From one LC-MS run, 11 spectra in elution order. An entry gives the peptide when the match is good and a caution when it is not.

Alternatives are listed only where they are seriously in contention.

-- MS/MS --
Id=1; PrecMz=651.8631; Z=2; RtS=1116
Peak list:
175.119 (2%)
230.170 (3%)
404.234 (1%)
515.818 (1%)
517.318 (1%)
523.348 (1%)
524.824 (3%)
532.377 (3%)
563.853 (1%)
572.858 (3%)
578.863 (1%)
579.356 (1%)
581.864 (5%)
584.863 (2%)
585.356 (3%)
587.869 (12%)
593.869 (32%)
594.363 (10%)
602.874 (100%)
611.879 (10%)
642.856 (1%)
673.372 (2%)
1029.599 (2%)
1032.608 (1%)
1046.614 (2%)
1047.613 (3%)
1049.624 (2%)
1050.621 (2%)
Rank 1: [+229.1629]-SSISS[+79.9663]K[+229.1629]R - 50%; else [+229.1629]-SSIS[+79.9663]SK[+229.1629]R - 45%
Protein: Junctophilin-1 (Jph1, Q9ET80)
Organism: Mus musculus
Fragment annotation, taking the likeliest candidate: p-H3PO4++ = 602.87; whole tag = 230.17; y2+ = 532.38; b5-H3PO4+ = 673.37; y1+ = 175.12; p-H2O++ = 642.86; b3+ = 517.32; b6-H3PO4++ = 515.82; b2+ = 404.23

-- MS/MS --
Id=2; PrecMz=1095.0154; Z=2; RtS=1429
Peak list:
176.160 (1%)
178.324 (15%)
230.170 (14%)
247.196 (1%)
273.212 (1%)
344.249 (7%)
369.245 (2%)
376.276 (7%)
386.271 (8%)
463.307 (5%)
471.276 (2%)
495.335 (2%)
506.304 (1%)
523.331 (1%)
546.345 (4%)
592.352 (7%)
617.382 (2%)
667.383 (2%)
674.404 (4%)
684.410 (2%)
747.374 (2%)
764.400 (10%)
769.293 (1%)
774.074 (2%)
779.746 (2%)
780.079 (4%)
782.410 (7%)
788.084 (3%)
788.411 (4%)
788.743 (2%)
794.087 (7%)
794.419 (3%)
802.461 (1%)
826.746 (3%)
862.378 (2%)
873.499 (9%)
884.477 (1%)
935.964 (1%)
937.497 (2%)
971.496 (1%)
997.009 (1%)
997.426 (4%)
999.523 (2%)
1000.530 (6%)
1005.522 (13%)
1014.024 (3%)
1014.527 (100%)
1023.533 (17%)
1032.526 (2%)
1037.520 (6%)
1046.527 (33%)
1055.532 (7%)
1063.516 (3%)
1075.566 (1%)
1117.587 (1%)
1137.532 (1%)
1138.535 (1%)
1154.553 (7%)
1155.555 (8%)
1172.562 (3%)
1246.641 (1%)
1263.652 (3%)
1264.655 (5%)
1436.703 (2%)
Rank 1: [+229.1629]-RHS[+79.9663]GDFGADAQGAM[+15.9949]SK[+229.1629] - 90%
Protein: Myoglobin (Mb, P04247)
Organism: Mus musculus
Residues the ladder does not order: S3-D5, F6-D9, A10-M14
Fragment annotation: whole tag = 230.17; b5-H3PO4+ = 764.40; y7-CH4SO+ = 873.50; b9-H3PO4+ isotope = 1155.56; b1+ = 386.27; y1+ = 376.28; b9-H3PO4+ = 1154.55; b3-H3PO4+ = 592.35; y2+ = 463.31; y11-CH4SO+ isotope = 1264.66; y5-CH4SO+ = 674.40; y3-CH4SO+ = 546.35; y11-CH4SO+ = 1263.65; y7+ = 937.50; a2+ = 495.34; b5+ = 862.38; y4-CH4SO+ = 617.38; y6-CH4SO+ = 802.46; b2-NH3+ = 506.30; b2+ = 523.33

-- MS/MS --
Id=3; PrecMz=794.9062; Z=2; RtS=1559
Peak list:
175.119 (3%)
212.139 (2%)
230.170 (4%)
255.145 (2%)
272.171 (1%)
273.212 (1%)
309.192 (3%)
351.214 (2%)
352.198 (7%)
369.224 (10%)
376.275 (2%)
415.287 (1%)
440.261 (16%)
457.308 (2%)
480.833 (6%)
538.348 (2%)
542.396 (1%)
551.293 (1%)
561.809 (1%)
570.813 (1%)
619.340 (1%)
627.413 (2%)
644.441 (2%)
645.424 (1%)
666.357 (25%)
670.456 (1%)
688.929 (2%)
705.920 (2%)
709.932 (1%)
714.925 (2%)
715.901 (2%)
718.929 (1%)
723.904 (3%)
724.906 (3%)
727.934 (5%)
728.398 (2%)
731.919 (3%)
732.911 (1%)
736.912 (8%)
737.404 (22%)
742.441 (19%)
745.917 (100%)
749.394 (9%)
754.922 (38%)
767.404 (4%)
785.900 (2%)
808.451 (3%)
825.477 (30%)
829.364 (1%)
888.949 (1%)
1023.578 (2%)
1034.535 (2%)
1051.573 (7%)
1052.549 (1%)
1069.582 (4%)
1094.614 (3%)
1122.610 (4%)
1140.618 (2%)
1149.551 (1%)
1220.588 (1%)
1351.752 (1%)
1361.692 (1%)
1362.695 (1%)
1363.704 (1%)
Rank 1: [+229.1629]-ARLGDT[+79.9663]PEAPPR - 99%
Protein: EH domain-binding protein 1-like protein 1 (Ehbp1l1, Q99MS7)
Organism: Mus musculus
Residues the ladder does not order: A1-R2, L3-G4, P7-E8
Fragment annotation: p-H3PO4++ = 745.92; b6-H3PO4+ = 825.48; y6+ = 666.36; b5+ = 742.44; y4+ = 440.26; y3+ = 369.22; y7-H3PO4+ = 749.39; b8-H3PO4+ = 1051.57; y3-NH3+ = 352.20; whole tag = 230.17; b9-H3PO4+ = 1122.61; y1+ = 175.12; b2+ = 457.31; y3-H2O+ = 351.21; y10-H3PO4+ = 1034.54; y2-NH3+ = 255.15; b4+ = 627.41; p-H2O++ = 785.90; y7-H2O+ = 829.36; y2+ = 272.17; b9-H3PO4++ = 561.81; y5-H2O+ = 551.29; a1+ = 273.21; b8+ = 1149.55; b9+ = 1220.59; a3+ = 542.40

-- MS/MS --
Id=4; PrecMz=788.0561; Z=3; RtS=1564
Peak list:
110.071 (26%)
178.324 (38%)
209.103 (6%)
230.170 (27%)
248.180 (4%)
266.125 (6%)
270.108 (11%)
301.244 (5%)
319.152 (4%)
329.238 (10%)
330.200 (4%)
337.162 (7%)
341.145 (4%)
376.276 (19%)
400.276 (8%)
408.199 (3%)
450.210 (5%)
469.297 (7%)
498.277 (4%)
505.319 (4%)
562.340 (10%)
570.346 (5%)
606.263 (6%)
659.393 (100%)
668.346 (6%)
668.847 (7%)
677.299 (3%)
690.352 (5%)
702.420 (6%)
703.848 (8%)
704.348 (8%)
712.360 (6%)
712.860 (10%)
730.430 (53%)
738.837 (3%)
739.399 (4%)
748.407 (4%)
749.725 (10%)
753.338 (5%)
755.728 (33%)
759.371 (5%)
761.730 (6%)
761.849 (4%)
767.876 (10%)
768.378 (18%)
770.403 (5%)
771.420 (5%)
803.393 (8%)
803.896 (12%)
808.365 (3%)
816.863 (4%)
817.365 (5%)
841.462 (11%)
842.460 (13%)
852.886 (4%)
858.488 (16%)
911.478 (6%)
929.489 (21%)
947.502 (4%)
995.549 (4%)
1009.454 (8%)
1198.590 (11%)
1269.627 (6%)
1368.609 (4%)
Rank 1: [+229.1629]-VAS[+79.9663]TGSGASPGDAHQAPGEK[+229.1629] - 70%; else [+229.1629]-VASTGS[+79.9663]GASPGDAHQAPGEK[+229.1629] - 15%; else [+229.1629]-VAST[+79.9663]GSGASPGDAHQAPGEK[+229.1629] - 10%
Protein: Synemin (Synm, Q70IV5)
Organism: Mus musculus
Fragment annotation, taking the likeliest candidate: y4+ = 659.39; y5+ = 730.43; whole tag = 230.17; imm(H) = 110.07; b9-H3PO4+ = 929.49; y1+ = 376.28; b15-H3PO4++ isotope = 768.38; y6+ = 858.49; b8-H3PO4+ = 842.46; b16-H3PO4++ isotope = 803.90; b12-H3PO4+ = 1198.59; y6-NH3+ = 841.46; PGD internal = 270.11; b1+ = 329.24; y3+ = 562.34; b15-H3PO4++ = 767.88; b16-H3PO4++ = 803.39; b14-H3PO4++ isotope = 704.35; b14-H3PO4++ = 703.85; b9-H2O+ = 1009.45; b2+ = 400.28; y11++ isotope = 668.85; b3-H3PO4+ = 469.30; AHQ internal = 337.16; b13-H3PO4+ = 1269.63; PGDAHQ internal = 606.26; HQ internal = 266.13; y11++ = 668.35; AH internal = 209.10; b15++ isotope = 817.37; a1+ = 301.24; b7-H3PO4+ = 771.42; b4-H3PO4+ = 570.35; y2+ = 505.32; y4++ = 330.20; y7++ = 498.28; PGDA internal = 341.15; b15++ = 816.86; y7+ = 995.55; AHQA internal = 408.20

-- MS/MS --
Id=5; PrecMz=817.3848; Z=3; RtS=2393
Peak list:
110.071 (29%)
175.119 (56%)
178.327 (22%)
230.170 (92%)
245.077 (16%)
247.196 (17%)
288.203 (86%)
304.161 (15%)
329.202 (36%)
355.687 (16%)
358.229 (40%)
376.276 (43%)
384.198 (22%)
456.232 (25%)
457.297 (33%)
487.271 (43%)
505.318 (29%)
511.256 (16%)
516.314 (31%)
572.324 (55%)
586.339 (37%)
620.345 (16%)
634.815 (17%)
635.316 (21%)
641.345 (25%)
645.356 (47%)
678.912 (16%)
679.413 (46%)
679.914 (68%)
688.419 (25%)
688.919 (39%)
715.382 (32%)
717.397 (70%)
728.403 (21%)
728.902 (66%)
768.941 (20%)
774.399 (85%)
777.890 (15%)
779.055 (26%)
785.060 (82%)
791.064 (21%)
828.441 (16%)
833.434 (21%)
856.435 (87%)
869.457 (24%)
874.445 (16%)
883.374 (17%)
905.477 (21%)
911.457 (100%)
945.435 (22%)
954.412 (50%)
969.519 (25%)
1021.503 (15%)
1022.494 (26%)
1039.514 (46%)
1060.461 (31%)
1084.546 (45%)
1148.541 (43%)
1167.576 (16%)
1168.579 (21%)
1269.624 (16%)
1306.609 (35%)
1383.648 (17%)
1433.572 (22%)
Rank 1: [+229.1629]-QVDS[+79.9663]SGAIDTQQHEEVELR - 80%; else [+229.1629]-QVDSS[+79.9663]GAIDTQQHEEVELR - 15%
Protein: Ankyrin-1 (Ank1, Q02357)
Organism: Mus musculus
Fragment annotation, taking the likeliest candidate: y7+ = 911.46; whole tag = 230.17; b7-H3PO4+ = 856.44; y2+ = 288.20; y6+ = 774.40; y1+ = 175.12; b3+ = 572.32; b7+ = 954.41; y5+ = 645.36; y8+ = 1039.51; b9-H3PO4+ = 1084.55; b1+ = 358.23; b2+ = 457.30; y4+ = 516.31; imm(H) = 110.07; y8-NH3+ = 1022.49; y7++ = 456.23; b4-H3PO4+ = 641.35; b8-H3PO4+ = 969.52; y10++ isotope = 635.32; y9+ isotope = 1168.58; y11+ = 1383.65; b6+ = 883.37; y10++ = 634.82; y9+ = 1167.58; y8-H2O++ = 511.26; y8-H2O+ = 1021.50

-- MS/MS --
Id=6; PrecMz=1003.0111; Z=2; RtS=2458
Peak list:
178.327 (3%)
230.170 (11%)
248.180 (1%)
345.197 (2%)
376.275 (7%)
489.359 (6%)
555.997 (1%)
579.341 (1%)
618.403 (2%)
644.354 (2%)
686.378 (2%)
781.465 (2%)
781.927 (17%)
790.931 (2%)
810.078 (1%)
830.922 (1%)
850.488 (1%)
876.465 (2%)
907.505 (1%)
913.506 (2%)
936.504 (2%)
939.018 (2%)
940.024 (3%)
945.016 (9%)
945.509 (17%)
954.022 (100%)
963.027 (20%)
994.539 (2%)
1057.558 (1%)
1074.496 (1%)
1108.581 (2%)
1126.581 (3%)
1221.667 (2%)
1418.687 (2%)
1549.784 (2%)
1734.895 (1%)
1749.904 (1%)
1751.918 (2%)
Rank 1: [+229.1629]-DANRLNSGS[+79.9663]YELK[+229.1629] - 99%
Protein: Titin (Ttn, A2ASS6)
Organism: Mus musculus
Residues the ladder does not order: A2-R4, L5-N6, S7-G8
Fragment annotation: p-H3PO4++ = 954.02; y12-H3PO4++ = 781.93; whole tag = 230.17; y1+ = 376.28; y2+ = 489.36; b9-H3PO4+ = 1126.58; y4+ = 781.47; y3+ = 618.40; y7-H3PO4+ = 994.54; b4+ = 686.38; y8-H3PO4+ = 1108.58; b1+ = 345.20; y9-H3PO4+ = 1221.67; b6+ = 913.51; b11-H3PO4+ = 1418.69; y5-H3PO4+ = 850.49; b8+ = 1057.56; y12++ = 830.92; y6-H3PO4+ = 907.51

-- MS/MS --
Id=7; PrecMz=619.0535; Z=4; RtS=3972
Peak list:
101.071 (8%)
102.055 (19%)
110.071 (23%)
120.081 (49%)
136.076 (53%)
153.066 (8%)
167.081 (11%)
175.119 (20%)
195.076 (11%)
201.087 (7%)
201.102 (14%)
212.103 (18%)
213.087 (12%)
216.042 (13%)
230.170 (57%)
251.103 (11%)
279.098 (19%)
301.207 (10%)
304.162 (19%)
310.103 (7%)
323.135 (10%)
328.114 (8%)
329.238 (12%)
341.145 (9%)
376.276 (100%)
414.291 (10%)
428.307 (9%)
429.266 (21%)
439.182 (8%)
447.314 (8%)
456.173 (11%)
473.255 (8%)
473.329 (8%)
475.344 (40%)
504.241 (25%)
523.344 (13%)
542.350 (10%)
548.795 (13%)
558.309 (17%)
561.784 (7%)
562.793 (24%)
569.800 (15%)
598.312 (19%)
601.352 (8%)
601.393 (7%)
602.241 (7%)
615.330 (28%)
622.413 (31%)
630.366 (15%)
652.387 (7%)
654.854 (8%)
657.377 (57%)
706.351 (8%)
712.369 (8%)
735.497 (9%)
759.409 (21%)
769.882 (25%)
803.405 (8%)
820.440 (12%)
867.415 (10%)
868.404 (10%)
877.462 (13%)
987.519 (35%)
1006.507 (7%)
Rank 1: [+229.1629]-VVNDYGEDSS[+79.9663]YAELFVK[+229.1629] - 35%; else [+229.1629]-VVNDYGEDS[+79.9663]SYAELFVK[+229.1629] - 35%; else [+229.1629]-VVNDYGEDSSY[+79.9663]AELFVK[+229.1629] - 30%
Protein: Titin (Ttn, A2ASS6)
Organism: Mus musculus
Fragment annotation, taking the likeliest candidate: y1+ = 376.28; b4+ = 657.38; whole tag = 230.17; imm(Y) = 136.08; imm(F) = 120.08; y2+ = 475.34; y3+ = 622.41; imm(E) = 102.06; b6+ = 877.46; b5+ = 820.44; b1+ = 329.24; b3+ = 542.35; y4+ = 735.50; b2+ = 428.31; b7+ = 1006.51

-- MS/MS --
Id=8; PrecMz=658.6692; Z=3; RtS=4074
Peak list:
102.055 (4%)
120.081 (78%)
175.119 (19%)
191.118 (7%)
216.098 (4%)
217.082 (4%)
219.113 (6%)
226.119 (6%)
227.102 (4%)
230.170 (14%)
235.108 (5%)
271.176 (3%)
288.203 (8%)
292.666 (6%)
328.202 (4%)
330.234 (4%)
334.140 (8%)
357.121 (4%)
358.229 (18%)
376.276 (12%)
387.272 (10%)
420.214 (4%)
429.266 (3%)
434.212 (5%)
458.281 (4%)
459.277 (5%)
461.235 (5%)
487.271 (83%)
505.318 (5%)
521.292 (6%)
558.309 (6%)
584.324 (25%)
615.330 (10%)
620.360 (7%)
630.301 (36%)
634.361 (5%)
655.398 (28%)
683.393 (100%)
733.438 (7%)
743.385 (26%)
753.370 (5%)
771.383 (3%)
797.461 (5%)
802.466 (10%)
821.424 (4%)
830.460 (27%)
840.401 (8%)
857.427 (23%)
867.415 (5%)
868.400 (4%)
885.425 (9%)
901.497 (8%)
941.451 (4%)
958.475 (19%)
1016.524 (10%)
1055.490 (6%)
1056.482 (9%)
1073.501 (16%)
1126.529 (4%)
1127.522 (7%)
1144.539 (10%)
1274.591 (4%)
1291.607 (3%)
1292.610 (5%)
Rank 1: [+229.1629]-QEPVFADTNLY[+79.9663]VLR - 99%
Protein: Histone-lysine N-methyltransferase Smyd1 (Smyd1, P97443)
Organism: Mus musculus
Residues the ladder does not order: none
Fragment annotation: b4+ = 683.39; b2+ = 487.27; imm(F) = 120.08; y4+ = 630.30; a4+ = 655.40; b5+ = 830.46; y5+ = 743.39; b3+ = 584.32; y6+ = 857.43; y7+ = 958.48; y1+ = 175.12; b1+ = 358.23; y8+ = 1073.50; whole tag = 230.17; a5+ = 802.47; y9+ = 1144.54; y3+ = 387.27; b7+ = 1016.52; y8-NH3+ = 1056.48; y6-NH3+ = 840.40; b6+ = 901.50; y2+ = 288.20; FAD internal = 334.14; FA-CO internal = 191.12; y9-NH3+ = 1127.52; FA internal = 219.11; y8-H2O+ = 1055.49; a2+ = 459.28; y10+ isotope = 1292.61; TN internal = 216.10; EP internal = 227.10; y9-H2O+ = 1126.53; y7-NH3+ = 941.45; DT internal = 217.08; y10-NH3+ = 1274.59; LY[+79.9663] internal = 357.12; imm(E) = 102.06; a1+ = 330.23; y10+ = 1291.61; y2-NH3+ = 271.18

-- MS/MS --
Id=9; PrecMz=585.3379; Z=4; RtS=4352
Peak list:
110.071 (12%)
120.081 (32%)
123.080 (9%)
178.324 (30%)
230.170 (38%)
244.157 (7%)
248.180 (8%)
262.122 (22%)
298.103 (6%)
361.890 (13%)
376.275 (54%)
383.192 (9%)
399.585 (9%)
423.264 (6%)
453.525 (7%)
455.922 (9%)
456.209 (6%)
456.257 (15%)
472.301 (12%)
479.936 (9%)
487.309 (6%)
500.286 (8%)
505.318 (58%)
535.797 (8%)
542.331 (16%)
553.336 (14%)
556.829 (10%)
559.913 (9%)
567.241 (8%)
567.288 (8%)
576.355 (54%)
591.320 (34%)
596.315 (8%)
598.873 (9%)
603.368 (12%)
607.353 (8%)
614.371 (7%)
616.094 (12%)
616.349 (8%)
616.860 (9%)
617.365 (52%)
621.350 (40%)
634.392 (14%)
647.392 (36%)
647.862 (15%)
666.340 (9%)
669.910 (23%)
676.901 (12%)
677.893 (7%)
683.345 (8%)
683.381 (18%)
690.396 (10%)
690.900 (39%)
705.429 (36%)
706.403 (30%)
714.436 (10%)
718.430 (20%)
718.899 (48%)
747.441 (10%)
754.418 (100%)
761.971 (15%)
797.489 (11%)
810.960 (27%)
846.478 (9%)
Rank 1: [+229.1629]-VQS[+79.9663]AEK[+229.1629]LAAALAAAEK[+229.1629] - 99%
Protein: Microtubule-associated serine/threonine-protein kinase 2 (Mast2, Q60592)
Organism: Mus musculus
Residues the ladder does not order: V1-K6
Fragment annotation: b10++ = 754.42; y2+ = 505.32; y1+ = 376.28; y3+ = 576.36; b9++ = 718.90; whole tag = 230.17; b10-H3PO4++ = 705.43; y4+ = 647.39; b6++ = 591.32; b11++ = 810.96; b9-H3PO4++ = 669.91; y5+ = 718.43; b8++ = 683.38; b6-H3PO4++ = 542.33; b11-H3PO4++ = 761.97; b7++ = 647.86; b8-H3PO4++ = 634.39; b12-H3PO4++ = 797.49; b12++ = 846.48; b7-H3PO4++ = 598.87; y2-H2O++ = 244.16; y2-H2O+ = 487.31

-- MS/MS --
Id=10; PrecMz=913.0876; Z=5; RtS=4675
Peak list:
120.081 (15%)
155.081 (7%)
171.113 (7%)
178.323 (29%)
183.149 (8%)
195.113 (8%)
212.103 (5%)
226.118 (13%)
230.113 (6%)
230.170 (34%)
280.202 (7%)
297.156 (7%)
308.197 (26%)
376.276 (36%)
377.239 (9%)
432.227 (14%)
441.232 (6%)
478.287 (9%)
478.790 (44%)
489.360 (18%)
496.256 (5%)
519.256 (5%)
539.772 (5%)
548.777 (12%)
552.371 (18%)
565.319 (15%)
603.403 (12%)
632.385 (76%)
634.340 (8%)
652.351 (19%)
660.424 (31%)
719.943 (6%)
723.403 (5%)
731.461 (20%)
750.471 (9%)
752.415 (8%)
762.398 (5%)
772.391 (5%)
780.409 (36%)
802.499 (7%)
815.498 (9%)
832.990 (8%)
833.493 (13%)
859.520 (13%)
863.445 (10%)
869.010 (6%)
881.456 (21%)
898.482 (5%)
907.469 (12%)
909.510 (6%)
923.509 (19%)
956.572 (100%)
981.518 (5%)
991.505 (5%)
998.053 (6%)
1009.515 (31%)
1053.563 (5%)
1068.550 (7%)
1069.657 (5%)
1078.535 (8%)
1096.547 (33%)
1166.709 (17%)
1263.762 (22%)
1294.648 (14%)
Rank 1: [+229.1629]-FTSSQTQSPTPPK[+229.1629]PPS[+79.9663]PSFELGLSNFPPLPGAAGNLK[+229.1629] - 65%; else [+229.1629]-FTSSQTQSPTPPK[+229.1629]PPSPS[+79.9663]FELGLSNFPPLPGAAGNLK[+229.1629] - 15%; else [+229.1629]-FTSSQTQSPTPPK[+229.1629]PPSPSFELGLS[+79.9663]NFPPLPGAAGNLK[+229.1629] - 15%
Protein: La-related protein 4B (Larp4b, Q6A0A2)
Organism: Mus musculus
Fragment annotation, taking the likeliest candidate: y8+ = 956.57; y11++ = 632.39; y8++ = 478.79; b5+ = 780.41; y1+ = 376.28; whole tag = 230.17; b8+ = 1096.55; y4+ = 660.42; b7+ = 1009.52; PPL internal = 308.20; y11+ = 1263.76; b6+ = 881.46; y5+ = 731.46; b4+ = 652.35; b13++ = 923.51; PPK[+229.1629] internal = 552.37; y2+ = 489.36; y10+ = 1166.71; imm(F) = 120.08; b3+ = 565.32; b10+ = 1294.65; y7+ = 859.52; PGA internal = 226.12; y3+ = 603.40; b6-H2O+ = 863.45; b2+ = 478.29; b1+ = 377.24; PTPPK[+229.1629] internal = 750.47; b4-H2O+ = 634.34; PP internal = 195.11; b8-H2O+ = 1078.54; a5+ = 752.42; PG internal = 155.08; y6+ = 802.50; LG internal = 171.11; PGAA internal = 297.16; a8+ = 1068.55; QT internal = 230.11; y9+ = 1069.66; QT-H2O internal = 212.10; b7-H2O+ = 991.51; a7+ = 981.52; b5-H2O+ = 762.40

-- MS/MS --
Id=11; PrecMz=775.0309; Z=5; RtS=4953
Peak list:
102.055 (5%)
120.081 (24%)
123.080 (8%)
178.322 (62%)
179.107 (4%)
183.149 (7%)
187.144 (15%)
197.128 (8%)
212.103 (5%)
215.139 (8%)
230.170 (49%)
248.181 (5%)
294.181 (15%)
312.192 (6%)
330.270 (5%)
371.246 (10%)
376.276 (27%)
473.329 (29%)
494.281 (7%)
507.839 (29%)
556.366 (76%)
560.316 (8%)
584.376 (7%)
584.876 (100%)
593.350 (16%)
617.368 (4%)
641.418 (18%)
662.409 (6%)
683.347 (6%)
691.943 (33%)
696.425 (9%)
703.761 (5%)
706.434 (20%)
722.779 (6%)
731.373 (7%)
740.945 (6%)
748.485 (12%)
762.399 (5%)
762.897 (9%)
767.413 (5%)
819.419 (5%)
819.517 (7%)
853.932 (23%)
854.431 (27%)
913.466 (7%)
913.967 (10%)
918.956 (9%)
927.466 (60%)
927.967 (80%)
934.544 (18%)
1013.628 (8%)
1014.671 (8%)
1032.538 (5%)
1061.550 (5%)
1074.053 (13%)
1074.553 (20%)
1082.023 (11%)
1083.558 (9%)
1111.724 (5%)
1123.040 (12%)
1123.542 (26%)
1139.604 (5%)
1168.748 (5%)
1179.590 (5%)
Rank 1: [+229.1629]-YTVILDNAVC[+45.9877]RNS[+79.9663]FPITIITLGPPSK[+229.1629]PK[+229.1629] - 99%
Protein: Titin (Ttn, A2ASS6)
Organism: Mus musculus
Residues the ladder does not order: Y1-T2, N7-R11, S13-I18, P24-K26
Fragment annotation: y7++ = 584.88; b14-H3PO4++ isotope = 927.97; y6++ = 556.37; b14-H3PO4++ = 927.47; whole tag = 230.17; y9++ = 691.94; y5++ = 507.84; y2+ = 473.33; y1+ = 376.28; b13-H3PO4++ isotope = 854.43; b17-NH3++ = 1123.54; imm(F) = 120.08; b13-H3PO4++ = 853.93; b4+ = 706.43; b6+ = 934.54; y8++ = 641.42; b3+ = 593.35; PIT-H2O internal = 294.18; IT-CO internal = 187.14; y10++ = 748.49; b17-H2O++ = 1123.04; y6+++ = 371.25; y5+ = 1014.67; IT internal = 215.14; IT-H2O internal = 197.13; b5+ = 819.52; b2+ = 494.28; PIT internal = 312.19; b12++ = 819.42; b16-H3PO4++ = 1032.54; b18-H3PO4++ = 1139.60; y7+ = 1168.75; b11++ = 762.40; y6+ = 1111.72; b18-H2O++ = 1179.59

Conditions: This one is from Mus musculus. Tissue proteins extracted, trypsin digested, TMT 10-plex labeled and pooled; acetyl-lysine immunoaffinity enrichment, then TiO2 phosphopeptide enrichment of flow-through; 2D nanoLC-MS/MS on Dionex UltiMate 3000 with Orbitrap Fusion Lumos, MS2 quantification. Proteins were cut into peptides with trypsin. These spectra were measured on Orbitrap Fusion Lumos.